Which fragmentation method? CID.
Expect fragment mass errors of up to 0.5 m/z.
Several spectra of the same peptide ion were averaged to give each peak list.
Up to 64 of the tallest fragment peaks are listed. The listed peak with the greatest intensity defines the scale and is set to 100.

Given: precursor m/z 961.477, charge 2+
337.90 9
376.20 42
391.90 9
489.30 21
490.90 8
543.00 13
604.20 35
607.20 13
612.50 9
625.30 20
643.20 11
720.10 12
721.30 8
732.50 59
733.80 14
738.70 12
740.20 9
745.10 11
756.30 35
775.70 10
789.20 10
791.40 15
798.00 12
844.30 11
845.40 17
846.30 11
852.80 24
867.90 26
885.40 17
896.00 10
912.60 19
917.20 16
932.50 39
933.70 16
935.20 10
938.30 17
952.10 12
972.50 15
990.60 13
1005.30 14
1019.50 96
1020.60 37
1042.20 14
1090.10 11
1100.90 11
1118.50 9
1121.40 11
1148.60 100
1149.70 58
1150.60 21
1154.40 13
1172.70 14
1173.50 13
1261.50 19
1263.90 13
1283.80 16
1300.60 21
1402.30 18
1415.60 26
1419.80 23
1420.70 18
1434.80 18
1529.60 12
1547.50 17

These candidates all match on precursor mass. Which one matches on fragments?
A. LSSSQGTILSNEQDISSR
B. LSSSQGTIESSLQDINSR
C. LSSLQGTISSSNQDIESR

Best fit: B

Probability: 0.99
Fragment ions: y10 1148.60 | y9 1019.50 | y6 732.50 | y10 isotope 1149.70 | y3 376.20 | y8 932.50 | y9 isotope 1020.60 | b8-H2O 756.30 | y5 604.20 | b14-H2O 1415.60 | y13 1419.80 | y4 489.30 | b13-H2O 1300.60 | y11 1261.50 | y13 isotope 1420.70 | y7 845.40 | b9-H2O 885.40 | b10-H2O 972.50 | b12-H2O 1172.70 | b10 990.60 | b12-H2O isotope 1173.50 | y7 isotope 846.30 | b7-H2O 643.20